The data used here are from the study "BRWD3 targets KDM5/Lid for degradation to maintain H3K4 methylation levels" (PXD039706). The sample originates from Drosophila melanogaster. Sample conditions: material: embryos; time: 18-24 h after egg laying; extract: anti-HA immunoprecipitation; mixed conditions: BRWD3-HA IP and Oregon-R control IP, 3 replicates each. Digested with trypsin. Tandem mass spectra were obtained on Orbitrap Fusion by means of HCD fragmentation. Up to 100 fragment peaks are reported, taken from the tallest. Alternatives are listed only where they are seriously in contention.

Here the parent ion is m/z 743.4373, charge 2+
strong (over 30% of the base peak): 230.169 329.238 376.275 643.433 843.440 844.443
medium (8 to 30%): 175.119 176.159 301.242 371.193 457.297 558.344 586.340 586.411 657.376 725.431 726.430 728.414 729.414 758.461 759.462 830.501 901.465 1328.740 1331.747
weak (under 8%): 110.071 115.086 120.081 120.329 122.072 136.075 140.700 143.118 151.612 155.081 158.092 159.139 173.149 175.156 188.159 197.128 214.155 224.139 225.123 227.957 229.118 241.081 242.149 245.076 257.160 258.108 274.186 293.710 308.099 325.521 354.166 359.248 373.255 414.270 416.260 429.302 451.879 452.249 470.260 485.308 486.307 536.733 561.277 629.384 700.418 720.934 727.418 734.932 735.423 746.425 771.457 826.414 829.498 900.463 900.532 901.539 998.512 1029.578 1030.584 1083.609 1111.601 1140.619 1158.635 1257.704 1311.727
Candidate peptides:
1) [+229.1629]-VQEAAN[+0.9840]GPLK[+229.1629] (0.99)
Monoisotopic mass: 1484.8604 Da; Precursor mass error: -0.3 ppm; Source protein: Glyceraldehyde-3-phosphate dehydrogenase 2 (Gapdh2, P07487); Residues: 259-268; Residues whose order the peaks leave open: P8-L9
Annotation: {"internal GP": 155.081, "intact tag": 230.169, "internal QE": 258.108, "a1": 301.242, "b1": 329.238, "y1-NH3": 359.248, "y1": 376.275, "a2": 429.302, "b2": 457.297, "a3": 558.344, "b3": 586.340, "y3": 586.411, "a4": 629.384, "y4": 643.433, "b4": 657.376, "a5": 700.418, "b5": 728.414, "y5": 758.461, "b6-NH3": 826.414, "y6": 829.498, "b6": 843.440, "b6 iso1": 844.443, "b7": 900.463, "y7": 900.532, "y8": 1029.578, "y8 iso1": 1030.584, "y9-NH3": 1140.619}